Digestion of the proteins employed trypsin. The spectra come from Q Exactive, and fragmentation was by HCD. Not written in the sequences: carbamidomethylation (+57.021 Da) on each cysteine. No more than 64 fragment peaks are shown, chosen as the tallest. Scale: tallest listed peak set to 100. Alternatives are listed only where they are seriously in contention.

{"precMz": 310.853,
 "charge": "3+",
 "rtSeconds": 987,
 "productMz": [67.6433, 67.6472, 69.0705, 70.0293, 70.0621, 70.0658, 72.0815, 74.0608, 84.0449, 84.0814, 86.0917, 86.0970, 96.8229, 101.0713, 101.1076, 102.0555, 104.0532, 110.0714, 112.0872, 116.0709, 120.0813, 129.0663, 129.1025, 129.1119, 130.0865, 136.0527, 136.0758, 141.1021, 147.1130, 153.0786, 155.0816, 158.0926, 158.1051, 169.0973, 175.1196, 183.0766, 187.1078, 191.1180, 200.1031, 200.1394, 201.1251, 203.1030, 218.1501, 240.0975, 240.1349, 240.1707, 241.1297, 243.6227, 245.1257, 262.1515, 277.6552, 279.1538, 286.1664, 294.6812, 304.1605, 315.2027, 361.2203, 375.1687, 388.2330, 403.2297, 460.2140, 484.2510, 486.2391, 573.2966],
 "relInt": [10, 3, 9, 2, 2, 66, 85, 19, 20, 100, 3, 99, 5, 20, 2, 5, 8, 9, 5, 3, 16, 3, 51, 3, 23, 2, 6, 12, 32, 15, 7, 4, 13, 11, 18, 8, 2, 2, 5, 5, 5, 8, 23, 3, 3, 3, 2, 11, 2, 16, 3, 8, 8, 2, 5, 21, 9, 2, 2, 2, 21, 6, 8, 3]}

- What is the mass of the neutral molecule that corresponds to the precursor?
  Taking the proton mass 1.00728 off the m/z and then multiplying by 3 gives 929.537 Da.

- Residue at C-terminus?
  That is lysine (K).

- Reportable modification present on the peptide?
  No reportable modification.

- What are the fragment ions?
  147.1130: y1; 74.0608: y1^2+; 218.1501: y2; 315.2027: y3; 158.1051: y3^2+; 129.1025: b2^2+; 130.0865: y1-NH3; 200.1394: y2-H2O; 201.1251: y2-NH3; 240.1707: b2-NH3; 486.2391: b4-NH3; 243.6227: b4-NH3^2+; 101.1076: a1; 141.1021: int PA-CO; 169.0973: int PA; 375.1687: int KMD; 70.0658: P immonium; 84.0814: K-NH3 immonium; 86.0970: L/I immonium; 104.0532: M immonium

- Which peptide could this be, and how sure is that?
  1) KKMDIPAK 0.95

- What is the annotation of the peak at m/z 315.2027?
  The ion y3 gives the peak at m/z 315.2027; it corresponds to the last 3 residues (PAK), charge 1+.

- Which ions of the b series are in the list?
  b2.

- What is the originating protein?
  RNA-binding protein RO60 (RO60, P10155), residues 488 to 495.

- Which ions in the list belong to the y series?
  y1, y2 and y3.